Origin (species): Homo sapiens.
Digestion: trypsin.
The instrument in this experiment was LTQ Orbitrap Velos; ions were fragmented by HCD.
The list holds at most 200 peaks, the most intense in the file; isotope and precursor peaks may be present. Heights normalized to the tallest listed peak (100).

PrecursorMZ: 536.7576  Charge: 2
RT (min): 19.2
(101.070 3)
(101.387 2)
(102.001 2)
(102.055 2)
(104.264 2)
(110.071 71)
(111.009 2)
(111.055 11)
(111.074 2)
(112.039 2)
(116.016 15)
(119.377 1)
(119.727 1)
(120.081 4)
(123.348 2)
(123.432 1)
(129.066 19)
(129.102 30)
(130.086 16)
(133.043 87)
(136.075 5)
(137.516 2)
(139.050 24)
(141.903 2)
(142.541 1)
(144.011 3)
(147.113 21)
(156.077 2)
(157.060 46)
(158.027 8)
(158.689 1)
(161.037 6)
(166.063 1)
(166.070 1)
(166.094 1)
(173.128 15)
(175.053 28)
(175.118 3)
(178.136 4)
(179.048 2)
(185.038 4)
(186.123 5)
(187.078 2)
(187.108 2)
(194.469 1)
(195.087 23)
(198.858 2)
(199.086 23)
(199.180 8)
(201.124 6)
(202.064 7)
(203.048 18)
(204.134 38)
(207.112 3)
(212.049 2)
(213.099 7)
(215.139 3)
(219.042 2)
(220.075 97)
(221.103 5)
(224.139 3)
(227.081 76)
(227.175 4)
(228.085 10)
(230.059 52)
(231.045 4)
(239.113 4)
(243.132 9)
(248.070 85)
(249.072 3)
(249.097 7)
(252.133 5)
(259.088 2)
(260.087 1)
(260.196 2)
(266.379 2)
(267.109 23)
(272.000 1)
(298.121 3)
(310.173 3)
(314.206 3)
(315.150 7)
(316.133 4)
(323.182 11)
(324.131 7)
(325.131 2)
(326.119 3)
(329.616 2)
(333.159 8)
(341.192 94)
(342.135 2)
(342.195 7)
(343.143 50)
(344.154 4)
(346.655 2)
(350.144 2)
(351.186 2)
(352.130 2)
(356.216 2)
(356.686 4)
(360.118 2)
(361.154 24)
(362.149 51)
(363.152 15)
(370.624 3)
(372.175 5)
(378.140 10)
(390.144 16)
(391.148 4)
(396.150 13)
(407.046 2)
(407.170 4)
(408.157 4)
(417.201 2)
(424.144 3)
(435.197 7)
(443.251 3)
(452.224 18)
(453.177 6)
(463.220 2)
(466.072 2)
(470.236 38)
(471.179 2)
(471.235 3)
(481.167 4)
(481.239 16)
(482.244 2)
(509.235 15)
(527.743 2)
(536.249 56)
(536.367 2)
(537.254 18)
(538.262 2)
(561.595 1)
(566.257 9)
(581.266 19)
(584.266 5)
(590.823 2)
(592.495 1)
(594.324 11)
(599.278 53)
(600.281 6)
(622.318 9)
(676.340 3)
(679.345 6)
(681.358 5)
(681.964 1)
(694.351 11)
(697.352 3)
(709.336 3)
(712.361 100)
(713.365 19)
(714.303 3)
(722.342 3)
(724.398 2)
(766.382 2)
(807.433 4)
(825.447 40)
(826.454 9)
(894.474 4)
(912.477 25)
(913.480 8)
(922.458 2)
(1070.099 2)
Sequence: C(cam)SILEEHGK [confident]
Formula: C44H73N13O16S
Cleavages seen: 8 of 8
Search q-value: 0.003
Protein match: Caspase-7 (CASP7, P55210)
Location: 246-254
Taxon: Homo sapiens
Observed mass: 1071.501 Da
Order not shown by the fragments: none
Marked peaks:
147.113: y1
204.134: y2
341.192: y3
470.236: y4
599.278: y5
712.361: y6
356.686: y6^2+
825.447: y7
912.477: y8
248.070: b2
361.154: b3
435.197: b7^2+
129.102: y1-H2O
130.086: y1-NH3
186.123: y2-H2O
187.108: y2-NH3
323.182: y3-H2O
452.224: y4-H2O
581.266: y5-H2O
694.351: y6-H2O
807.433: y7-H2O
894.474: y8-H2O
230.059: b2-H2O
343.143: b3-H2O
133.043: a1
220.075: a2
333.159: a3
173.128: SI-CO internal
195.087: HG internal
199.180: IL-CO internal
201.124: SI internal
215.139: LE-CO internal
227.175: IL internal
239.113: EH-CO internal
243.132: LE internal
249.097: EH-H2O internal
267.109: EH internal
314.206: SIL internal
324.131: EHG internal
356.216: ILE internal
372.175: LEE internal
378.140: EEH-H2O internal
396.150: EEH internal
443.251: SILE internal
509.235: LEEH internal
102.055: imm(E)
110.071: imm(H)
111.074: imm(H) M+1
249.072: b2 M+1
325.131: EHG internal M+1
342.195: y3 M+1
471.235: y4 M+1
600.281: y5 M+1
713.365: y6 M+1
826.454: y7 M+1
913.480: y8 M+1